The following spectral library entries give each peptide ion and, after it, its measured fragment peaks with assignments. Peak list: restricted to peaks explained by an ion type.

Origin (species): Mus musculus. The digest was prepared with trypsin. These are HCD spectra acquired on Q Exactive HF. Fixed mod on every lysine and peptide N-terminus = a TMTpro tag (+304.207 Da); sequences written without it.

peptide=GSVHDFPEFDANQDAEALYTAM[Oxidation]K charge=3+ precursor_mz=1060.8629
110.072 59 H immonium
227.104 168 internal-PE
305.216 40 intact tag
343.203 66 b4(2+)
358.138 43 internal-NQD
374.173 67 internal-FPE
400.717 494 b5(2+)
429.174 51 internal-DANQ
449.270 78 b2
451.321 350 y1
465.246 67 b6-H2O(2+)
474.251 273 b6(2+)
489.200 218 internal-DFPE
520.344 76 a3
534.360 240 y2-CH4SO
548.340 301 b3
587.300 102 b8(2+)
598.358 264 y2
605.398 312 y3-CH4SO
657.405 63 a4
669.397 180 y3
685.399 237 b4
706.446 256 y4-CH4SO
718.348 253 b10(2+)
753.868 156 b11(2+)
770.443 86 y4
800.427 999 b5
810.888 54 b12(2+)
869.510 329 y5-CH4SO
919.501 199 a6
923.919 67 b14-NH3(2+)
932.434 301 b14(2+)
933.508 201 y5
947.496 666 b6
967.950 265 b15(2+)
982.594 68 y6-CH4SO
1023.960 62 b16-NH3(2+)
1032.476 95 b16(2+)
1046.592 89 y6
1053.631 88 y7-CH4SO
1117.631 71 y7
1506.715 75 b11
Conf.: 99%

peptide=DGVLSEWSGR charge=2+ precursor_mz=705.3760
158.093 70 y1-NH3
159.093 79 W immonium
175.120 315 y1
232.142 44 y2
302.147 57 y3-NH3
305.216 55 intact tag
420.245 112 b1
488.229 44 y4-NH3
505.254 237 y4
576.334 231 b3
721.329 41 y6
834.414 55 y7
905.495 53 b6
990.506 999 y9
Conf.: 99%